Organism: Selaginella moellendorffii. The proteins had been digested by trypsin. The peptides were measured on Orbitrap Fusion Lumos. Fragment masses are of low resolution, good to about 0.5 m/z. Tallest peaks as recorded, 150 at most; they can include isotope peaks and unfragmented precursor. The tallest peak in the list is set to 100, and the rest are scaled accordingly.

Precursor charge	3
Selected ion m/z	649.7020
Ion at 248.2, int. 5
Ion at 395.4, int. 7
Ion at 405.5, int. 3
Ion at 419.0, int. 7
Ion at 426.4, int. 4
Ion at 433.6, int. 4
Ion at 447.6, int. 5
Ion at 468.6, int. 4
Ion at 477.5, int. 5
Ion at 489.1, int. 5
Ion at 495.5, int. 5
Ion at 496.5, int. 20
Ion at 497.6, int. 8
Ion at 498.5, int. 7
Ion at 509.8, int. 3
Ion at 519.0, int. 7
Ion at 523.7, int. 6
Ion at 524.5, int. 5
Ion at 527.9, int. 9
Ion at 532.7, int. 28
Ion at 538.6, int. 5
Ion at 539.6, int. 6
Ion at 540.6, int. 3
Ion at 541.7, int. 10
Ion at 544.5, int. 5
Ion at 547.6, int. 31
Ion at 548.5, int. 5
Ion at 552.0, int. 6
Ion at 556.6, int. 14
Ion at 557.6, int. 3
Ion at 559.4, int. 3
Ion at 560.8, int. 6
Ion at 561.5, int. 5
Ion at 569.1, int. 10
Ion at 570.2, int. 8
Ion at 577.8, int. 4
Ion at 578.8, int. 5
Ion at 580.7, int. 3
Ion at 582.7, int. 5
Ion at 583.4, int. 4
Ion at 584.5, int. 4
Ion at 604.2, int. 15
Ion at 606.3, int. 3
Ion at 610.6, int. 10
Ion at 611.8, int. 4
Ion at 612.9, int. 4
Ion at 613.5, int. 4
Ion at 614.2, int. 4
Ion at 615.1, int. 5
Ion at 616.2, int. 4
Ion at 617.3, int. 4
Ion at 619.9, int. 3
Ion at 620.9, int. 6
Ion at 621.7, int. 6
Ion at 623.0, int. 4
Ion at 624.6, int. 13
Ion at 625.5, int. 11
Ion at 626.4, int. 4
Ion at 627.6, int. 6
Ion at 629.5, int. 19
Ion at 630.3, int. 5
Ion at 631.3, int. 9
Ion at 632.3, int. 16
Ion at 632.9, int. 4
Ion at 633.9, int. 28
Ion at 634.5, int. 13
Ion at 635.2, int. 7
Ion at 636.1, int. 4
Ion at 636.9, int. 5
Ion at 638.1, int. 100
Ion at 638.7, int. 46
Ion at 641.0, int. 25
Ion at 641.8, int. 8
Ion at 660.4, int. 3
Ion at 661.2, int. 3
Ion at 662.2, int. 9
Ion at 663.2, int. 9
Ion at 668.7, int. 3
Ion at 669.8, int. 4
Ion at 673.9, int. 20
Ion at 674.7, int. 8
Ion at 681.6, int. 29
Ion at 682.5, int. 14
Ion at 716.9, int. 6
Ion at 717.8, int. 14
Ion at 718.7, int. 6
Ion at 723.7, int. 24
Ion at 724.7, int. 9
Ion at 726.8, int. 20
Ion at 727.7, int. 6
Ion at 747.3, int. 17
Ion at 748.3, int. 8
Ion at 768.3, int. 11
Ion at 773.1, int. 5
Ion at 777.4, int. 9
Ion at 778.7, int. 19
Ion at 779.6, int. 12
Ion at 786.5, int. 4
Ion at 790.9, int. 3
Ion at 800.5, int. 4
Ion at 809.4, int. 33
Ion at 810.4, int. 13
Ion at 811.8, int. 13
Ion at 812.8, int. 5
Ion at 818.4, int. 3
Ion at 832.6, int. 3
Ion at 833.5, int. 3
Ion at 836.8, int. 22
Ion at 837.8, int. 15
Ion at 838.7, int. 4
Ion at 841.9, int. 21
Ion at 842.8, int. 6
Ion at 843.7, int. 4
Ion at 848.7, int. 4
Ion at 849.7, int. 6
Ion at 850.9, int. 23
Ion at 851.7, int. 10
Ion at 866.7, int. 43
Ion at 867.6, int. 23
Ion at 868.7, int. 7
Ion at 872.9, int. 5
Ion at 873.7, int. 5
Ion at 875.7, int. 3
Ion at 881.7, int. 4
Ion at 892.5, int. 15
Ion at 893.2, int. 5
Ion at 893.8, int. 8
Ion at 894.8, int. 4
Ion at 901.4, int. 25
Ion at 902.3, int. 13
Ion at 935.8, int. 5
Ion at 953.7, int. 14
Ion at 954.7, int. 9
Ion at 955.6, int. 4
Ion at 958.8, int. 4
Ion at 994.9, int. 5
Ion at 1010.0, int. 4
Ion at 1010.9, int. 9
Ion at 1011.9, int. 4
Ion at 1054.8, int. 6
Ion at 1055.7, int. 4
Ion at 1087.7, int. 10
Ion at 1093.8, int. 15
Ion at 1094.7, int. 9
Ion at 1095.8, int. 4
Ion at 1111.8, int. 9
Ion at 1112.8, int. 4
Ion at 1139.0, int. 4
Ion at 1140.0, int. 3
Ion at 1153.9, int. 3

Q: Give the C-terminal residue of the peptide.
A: Lysine, written K.

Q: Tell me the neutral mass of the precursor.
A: Applying (m/z − 1.00728) × 3 yields 1946.084 Da.

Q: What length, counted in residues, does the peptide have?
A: Residue count: 19.

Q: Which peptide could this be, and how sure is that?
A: ALKPTVLIGTSGQGQTFTK
Probability correct: 99%

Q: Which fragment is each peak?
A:
y3	395.4
y4	496.5
y4 13C	497.6
y10++	527.9
b11-H2O++	532.7
b11++	541.7
y11-H2O++	547.6
y11++	556.6
b6	610.6
y5	624.6
y6	681.6
y6 13C	682.5
b15-H2O++	717.8
b7	723.7
b7 13C	724.7
b15++	726.8
b16++	777.4
y7 or y16-H2O++	809.4
b8	836.8
b8 13C	837.8
b17++	850.9
y8	866.7
y8 13C	867.6
b9	893.8
b9 13C	894.8
b18++	901.4
y9	953.7
y9 13C	954.7
b10	994.9
y11	1111.8
y11 13C	1112.8